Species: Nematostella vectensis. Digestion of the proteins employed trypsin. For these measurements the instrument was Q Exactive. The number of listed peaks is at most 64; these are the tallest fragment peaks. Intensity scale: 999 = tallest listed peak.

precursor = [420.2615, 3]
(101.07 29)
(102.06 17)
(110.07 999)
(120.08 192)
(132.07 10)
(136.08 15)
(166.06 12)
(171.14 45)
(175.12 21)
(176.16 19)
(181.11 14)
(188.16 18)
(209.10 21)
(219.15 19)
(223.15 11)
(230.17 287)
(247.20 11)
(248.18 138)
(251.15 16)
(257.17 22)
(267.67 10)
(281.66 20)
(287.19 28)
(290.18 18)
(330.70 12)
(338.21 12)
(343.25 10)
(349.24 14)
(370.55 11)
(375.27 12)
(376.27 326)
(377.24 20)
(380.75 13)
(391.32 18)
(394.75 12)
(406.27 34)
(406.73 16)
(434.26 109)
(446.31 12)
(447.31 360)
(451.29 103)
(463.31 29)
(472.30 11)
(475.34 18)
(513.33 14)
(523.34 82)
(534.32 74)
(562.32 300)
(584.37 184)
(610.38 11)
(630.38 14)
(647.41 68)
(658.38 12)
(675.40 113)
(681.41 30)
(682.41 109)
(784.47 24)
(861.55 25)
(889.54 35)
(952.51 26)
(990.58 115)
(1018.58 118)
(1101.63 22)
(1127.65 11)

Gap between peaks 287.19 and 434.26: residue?
Taking the difference yields 147.07, in agreement with phenylalanine (F), residue mass 147.07.

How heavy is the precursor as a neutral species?
The calculation (m/z − 1.00728) × 3 returns 1257.763 Da.

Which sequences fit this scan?
(+229.16)-GFQLHAK(+229.16), high, 99%

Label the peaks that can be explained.
376.27 y1 | 447.31 y2 | 584.37 y3 | 287.19 b1 | 434.26 b2 | 562.32 b3 | 675.40 b4 | 406.73 b5++ | 658.38 b4-NH3 | 406.27 a2 | 534.32 a3 | 647.41 a4 | 181.11 internal HA-CO | 209.10 internal HA | 223.15 internal LH-CO | 251.15 internal LH | 101.07 Imm-Q | 110.07 Imm-H | 120.08 Imm-F | 230.17 tag ion

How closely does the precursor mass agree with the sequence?
m/z (calc) = 420.2606; error = +2.2 ppm.